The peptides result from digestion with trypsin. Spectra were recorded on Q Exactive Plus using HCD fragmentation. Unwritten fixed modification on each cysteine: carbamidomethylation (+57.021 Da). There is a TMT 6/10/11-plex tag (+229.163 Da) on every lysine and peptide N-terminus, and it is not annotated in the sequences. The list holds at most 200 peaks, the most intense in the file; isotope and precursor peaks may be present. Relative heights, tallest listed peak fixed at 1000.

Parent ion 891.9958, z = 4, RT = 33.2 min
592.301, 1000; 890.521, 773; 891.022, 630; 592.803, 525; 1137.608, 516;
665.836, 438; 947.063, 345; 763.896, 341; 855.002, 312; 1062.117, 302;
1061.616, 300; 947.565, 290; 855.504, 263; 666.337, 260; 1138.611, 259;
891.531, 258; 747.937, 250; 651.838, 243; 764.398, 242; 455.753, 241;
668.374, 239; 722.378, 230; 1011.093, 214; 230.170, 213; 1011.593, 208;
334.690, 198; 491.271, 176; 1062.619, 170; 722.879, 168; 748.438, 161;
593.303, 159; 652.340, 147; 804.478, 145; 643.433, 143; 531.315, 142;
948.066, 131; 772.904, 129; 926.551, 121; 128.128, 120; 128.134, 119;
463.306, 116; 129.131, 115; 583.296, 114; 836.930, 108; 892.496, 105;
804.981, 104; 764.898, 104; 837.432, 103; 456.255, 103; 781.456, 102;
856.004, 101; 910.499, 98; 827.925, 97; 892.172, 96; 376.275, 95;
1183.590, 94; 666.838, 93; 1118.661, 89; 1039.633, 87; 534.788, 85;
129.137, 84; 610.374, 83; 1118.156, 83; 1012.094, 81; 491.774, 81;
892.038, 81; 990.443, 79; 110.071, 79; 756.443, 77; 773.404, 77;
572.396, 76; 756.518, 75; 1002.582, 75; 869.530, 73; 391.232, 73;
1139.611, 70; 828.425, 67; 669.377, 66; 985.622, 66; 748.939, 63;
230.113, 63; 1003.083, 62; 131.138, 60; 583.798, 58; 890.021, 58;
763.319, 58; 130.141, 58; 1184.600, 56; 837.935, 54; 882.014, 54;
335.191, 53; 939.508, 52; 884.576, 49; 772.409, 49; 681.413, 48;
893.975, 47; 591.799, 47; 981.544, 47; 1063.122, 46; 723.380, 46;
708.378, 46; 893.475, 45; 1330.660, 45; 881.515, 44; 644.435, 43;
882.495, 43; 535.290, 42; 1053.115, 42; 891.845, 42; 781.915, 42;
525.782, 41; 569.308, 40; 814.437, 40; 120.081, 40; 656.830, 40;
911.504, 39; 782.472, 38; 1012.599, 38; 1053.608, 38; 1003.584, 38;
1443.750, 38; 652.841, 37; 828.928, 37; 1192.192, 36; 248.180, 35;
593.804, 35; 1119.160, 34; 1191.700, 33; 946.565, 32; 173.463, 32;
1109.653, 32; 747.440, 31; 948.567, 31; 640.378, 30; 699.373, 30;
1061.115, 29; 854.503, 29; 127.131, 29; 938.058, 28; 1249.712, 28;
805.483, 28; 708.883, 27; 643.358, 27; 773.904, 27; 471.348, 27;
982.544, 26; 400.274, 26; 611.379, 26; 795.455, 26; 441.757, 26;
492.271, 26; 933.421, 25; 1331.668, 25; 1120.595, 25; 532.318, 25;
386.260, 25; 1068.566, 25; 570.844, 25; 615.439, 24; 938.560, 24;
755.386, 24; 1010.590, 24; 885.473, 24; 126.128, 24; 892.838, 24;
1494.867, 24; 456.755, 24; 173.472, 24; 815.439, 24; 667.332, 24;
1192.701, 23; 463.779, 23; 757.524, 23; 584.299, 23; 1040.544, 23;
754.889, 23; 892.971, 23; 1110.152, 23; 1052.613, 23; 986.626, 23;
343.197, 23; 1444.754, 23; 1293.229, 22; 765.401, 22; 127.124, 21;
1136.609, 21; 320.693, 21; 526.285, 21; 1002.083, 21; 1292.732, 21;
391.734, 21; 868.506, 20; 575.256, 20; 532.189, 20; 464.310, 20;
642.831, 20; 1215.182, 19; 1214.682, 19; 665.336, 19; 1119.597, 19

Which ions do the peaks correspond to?
592.301,b9++
592.803,b9++ isotope
1137.608,y9
665.836,b10++
947.063,y14++
763.896,b12-H2O++
855.002,y12++
1062.117,y16++ isotope
1061.616,y16++
947.565,y14++ isotope
855.504,y12++ isotope
666.337,b10++ isotope
1138.611,y9 isotope
747.937,y10++
764.398,b12-H2O++ isotope
455.753,b6++
668.374,b4
722.378,b11++
1011.093,y15++
230.170,whole tag
1011.593,y15++ isotope
334.690,b4++
491.271,b7++
1062.619,y16++ 2nd isotope
722.879,b11++ isotope
748.438,y10++ isotope
593.303,b9++ 2nd isotope
804.478,y11++
643.433,internal-ATLK
531.315,b3
948.066,y14++ 2nd isotope
772.904,b12++
128.128,tag reporter
128.134,tag reporter
463.306,y2
129.131,tag reporter
583.296,b9-H2O++
836.930,b13++
804.981,y11++ isotope
764.898,b12-H2O++ 2nd isotope
837.432,b13++ isotope
456.255,b6++ isotope
781.456,b5
856.004,y12++ 2nd isotope
910.499,b6
827.925,b13-H2O++
376.275,y1
1183.590,b9
666.838,b10++ 2nd isotope
1118.661,y17++ isotope
534.788,b8++
129.137,tag reporter
610.374,y3
1118.156,y17++
1012.094,y15++ 2nd isotope
491.774,b7++ isotope
110.071,imm H
773.404,b12++ isotope
572.396,internal-TLK
1002.582,y15-NH3++
391.232,b5++
1139.611,y9 2nd isotope
828.425,b13-H2O++ isotope
669.377,b4 isotope
748.939,y10++ 2nd isotope
230.113,internal-TQ
1003.083,y15-NH3++ isotope
131.138,tag reporter
583.798,b9-H2O++ isotope
130.141,tag reporter
1184.600,b9 isotope
837.935,b13++ 2nd isotope
882.014,y13-NH3++
335.191,b4++ isotope
939.508,y7
681.413,y4
981.544,b7
1063.122,y16++ 3rd isotope
723.380,b11++ 2nd isotope
1330.660,b10
881.515,y13-H2O++
644.435,internal-ATLK isotope
535.290,b8++ isotope
1053.115,y16-H2O++ isotope
525.782,b8-H2O++
569.308,y9++
120.081,imm F
656.830,b10-H2O++
911.504,b6 isotope
1012.599,y15++ 3rd isotope
1053.608,y16-H2O++ 2nd isotope
1003.584,y15-NH3++ 2nd isotope
1443.750,b11
828.928,b13-H2O++ 2nd isotope
1192.192,y18++ isotope
593.804,b9++ 3rd isotope
1119.160,y17++ 2nd isotope
1191.700,y18++
1109.653,y17-NH3++
948.567,y14++ 3rd isotope
640.378,a4
127.131,tag reporter
938.058,y14-H2O++
805.483,y11++ 2nd isotope
773.904,b12++ 2nd isotope
471.348,internal-LK
982.544,b7 isotope
400.274,b2
611.379,y3 isotope
795.455,y5
492.271,b7++ 2nd isotope
1331.668,b10 isotope
1120.595,y9-H2O isotope
532.318,b3 isotope
1068.566,b8
938.560,y14-H2O++ isotope
126.128,tag reporter
1494.867,y10
456.755,b6++ 2nd isotope
1192.701,y18++ 2nd isotope
584.299,b9-H2O++ 2nd isotope
1110.152,y17-NH3++ isotope
1052.613,y16-H2O++
343.197,internal-LTQ
1444.754,b11 isotope
1293.229,y20++ isotope
765.401,b12-H2O++ 3rd isotope
127.124,tag reporter
526.285,b8-H2O++ isotope
1002.083,y15-H2O++
1292.732,y20++
391.734,b5++ isotope
464.310,y2 isotope
1215.182,b18++ isotope
1214.682,b18++
1119.597,y9-H2O

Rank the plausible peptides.
GIMHIEASDFLTQIATLKPTGSNAFSK
Assignment confidence: confident, 99%
Competing matches: none close

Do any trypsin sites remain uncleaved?
Missed sites: 0.